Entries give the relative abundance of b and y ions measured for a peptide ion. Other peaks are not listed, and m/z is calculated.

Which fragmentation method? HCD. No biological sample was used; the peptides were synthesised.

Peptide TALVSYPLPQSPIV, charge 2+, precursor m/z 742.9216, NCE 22
```text
118.086 -> I=7.0 y1
286.176 -> I=29.0 b3
328.223 -> I=46.0 y3
385.245 -> I=19.0 b4
415.255 -> I=31.0 y4
472.277 -> I=13.0 b5
635.340 -> I=43.0 b6
640.366 -> I=100.0 y6
845.477 -> I=25.0 b8
850.503 -> I=82.0 y8
1013.567 -> I=19.0 y9
1070.588 -> I=9.0 b10
1100.599 -> I=28.0 y10
1157.620 -> I=19.0 b11
```

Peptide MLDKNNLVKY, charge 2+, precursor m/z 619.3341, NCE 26
```text
182.081 -> I=5.9 y1
245.132 -> I=17.7 b2
310.176 -> I=88.2 y2
360.159 -> I=5.9 b3
409.245 -> I=11.8 y3
497.272 -> I=17.7 y8(2+)
528.797 -> I=5.9 b9(2+)
553.814 -> I=17.7 y9(2+)
716.340 -> I=11.8 b6
750.414 -> I=11.8 y6
829.424 -> I=35.3 b7
878.509 -> I=11.8 y7
928.492 -> I=100.0 b8
993.536 -> I=47.1 y8
1106.620 -> I=11.8 y9
```

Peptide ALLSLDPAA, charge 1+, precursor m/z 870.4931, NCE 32
```text
161.092 -> I=4.0 y2
185.128 -> I=61.0 b2
258.145 -> I=100.0 y3
298.213 -> I=34.0 b3
373.172 -> I=28.0 y4
385.245 -> I=36.0 b4
498.329 -> I=5.0 b5
573.288 -> I=1.0 y6
613.356 -> I=13.0 b6
686.372 -> I=2.0 y7
781.445 -> I=3.0 b8
```

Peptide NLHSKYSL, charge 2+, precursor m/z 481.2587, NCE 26
```text
110.071 -> I=9.0 Imm-H
132.102 -> I=8.0 y1
219.134 -> I=21.0 y2
228.134 -> I=14.0 b2
365.193 -> I=20.0 b3
367.695 -> I=100.0 y6(2+)
372.195 -> I=4.0 b6(2+)
382.197 -> I=4.0 y3
415.711 -> I=18.0 b7(2+)
424.237 -> I=20.0 y7(2+)
452.225 -> I=4.0 b4
510.292 -> I=7.0 y4
580.320 -> I=8.0 b5
597.324 -> I=37.0 y5
734.383 -> I=67.0 y6
743.383 -> I=11.0 b6
830.416 -> I=6.0 b7
```

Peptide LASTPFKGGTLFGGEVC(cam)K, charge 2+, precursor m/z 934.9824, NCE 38
```text
147.113 -> I=17.0 y1
185.128 -> I=42.0 b2
272.160 -> I=13.0 b3
307.143 -> I=100.0 y2
406.212 -> I=28.0 y3
535.254 -> I=2.0 y4
592.276 -> I=13.0 y5
626.821 -> I=13.0 y12(2+)
649.297 -> I=30.0 y6
700.356 -> I=2.0 y13(2+)
745.424 -> I=2.0 b7
748.882 -> I=7.0 y14(2+)
796.366 -> I=22.0 y7
802.446 -> I=6.0 b8
859.467 -> I=2.0 b9
909.450 -> I=9.0 y8
1010.498 -> I=2.0 y9
1067.519 -> I=7.0 y10
1124.541 -> I=40.0 y11
1252.635 -> I=15.0 y12
1399.704 -> I=3.0 y13
1463.753 -> I=3.0 b15
1496.757 -> I=13.0 y14
```

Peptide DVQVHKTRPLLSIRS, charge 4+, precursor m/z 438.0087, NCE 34
```text
106.050 -> I=28.1 y1
215.103 -> I=18.8 b2
262.151 -> I=6.2 y2
343.161 -> I=3.1 b3
375.235 -> I=12.5 y3
436.602 -> I=100.0 y11(3+)
462.267 -> I=37.5 y4
469.625 -> I=37.5 y12(3+)
471.298 -> I=12.5 y8(2+)
512.311 -> I=46.9 y13(3+)
521.822 -> I=62.5 y9(2+)
545.334 -> I=25.0 y14(3+)
548.662 -> I=18.8 b14(3+)
575.351 -> I=9.4 y5
585.870 -> I=96.9 y10(2+)
654.399 -> I=84.4 y11(2+)
703.933 -> I=15.6 y12(2+)
785.488 -> I=9.4 y7
```

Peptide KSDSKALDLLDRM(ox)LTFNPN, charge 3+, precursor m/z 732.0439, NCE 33
```text
133.061 -> I=6.0 y1
216.134 -> I=3.0 b2
230.114 -> I=100.0 y2
331.161 -> I=6.0 b3
344.156 -> I=4.0 y3
418.193 -> I=2.0 b4
423.222 -> I=1.0 b8(2+)
479.764 -> I=1.0 b9(2+)
546.288 -> I=6.0 b5
617.325 -> I=3.0 b6
671.870 -> I=1.0 b12(2+)
705.357 -> I=1.0 y6
730.409 -> I=3.0 b7
745.388 -> I=2.0 b13(2+)
801.930 -> I=5.0 b14(2+)
845.436 -> I=5.0 b8
852.453 -> I=7.0 b15(2+)
925.988 -> I=5.0 b16(2+)
958.520 -> I=2.0 b9
983.009 -> I=19.0 b17(2+)
```

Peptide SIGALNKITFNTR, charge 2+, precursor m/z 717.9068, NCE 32
```text
175.119 -> I=22.0 y1
201.123 -> I=25.0 b2
258.145 -> I=57.0 b3
276.167 -> I=8.0 y2
329.182 -> I=49.0 b4
390.210 -> I=7.0 y3
440.256 -> I=8.0 y7(2+)
442.266 -> I=9.0 b5
497.277 -> I=12.0 y8(2+)
537.278 -> I=18.0 y4
553.819 -> I=9.0 y9(2+)
589.338 -> I=15.0 y10(2+)
617.849 -> I=60.0 y11(2+)
638.326 -> I=80.0 y5
674.391 -> I=11.0 y12(2+)
751.410 -> I=100.0 y6
797.488 -> I=11.0 b8
879.505 -> I=44.0 y7
993.548 -> I=90.0 y8
1106.632 -> I=41.0 y9
1234.690 -> I=46.0 y11
```

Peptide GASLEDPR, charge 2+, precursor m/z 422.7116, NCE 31
```text
129.066 -> I=7.0 b2
175.119 -> I=4.0 y1
216.098 -> I=7.0 b3
272.172 -> I=100.0 y2
387.199 -> I=2.0 y3
516.241 -> I=15.0 y4
629.325 -> I=6.0 y5
716.357 -> I=13.0 y6
```

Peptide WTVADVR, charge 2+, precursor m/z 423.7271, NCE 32
```text
175.119 -> I=10.0 y1
274.187 -> I=100.0 y2
288.134 -> I=4.0 b2
389.214 -> I=5.0 y3
460.251 -> I=16.0 y4
559.320 -> I=32.0 y5
660.367 -> I=31.0 y6
```

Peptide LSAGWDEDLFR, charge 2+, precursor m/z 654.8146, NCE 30
```text
175.119 -> I=20.0 y1
201.123 -> I=34.0 b2
322.187 -> I=11.0 y2
329.182 -> I=6.0 b4
435.271 -> I=20.0 y3
490.727 -> I=11.0 y7(2+)
515.261 -> I=4.0 b5
519.238 -> I=4.0 y8(2+)
550.298 -> I=15.0 y4
554.757 -> I=6.0 y9(2+)
598.273 -> I=4.0 y10(2+)
679.341 -> I=34.0 y5
794.368 -> I=100.0 y6
980.447 -> I=41.0 y7
1037.469 -> I=84.0 y8
1108.506 -> I=61.0 y9
1195.538 -> I=38.0 y10
```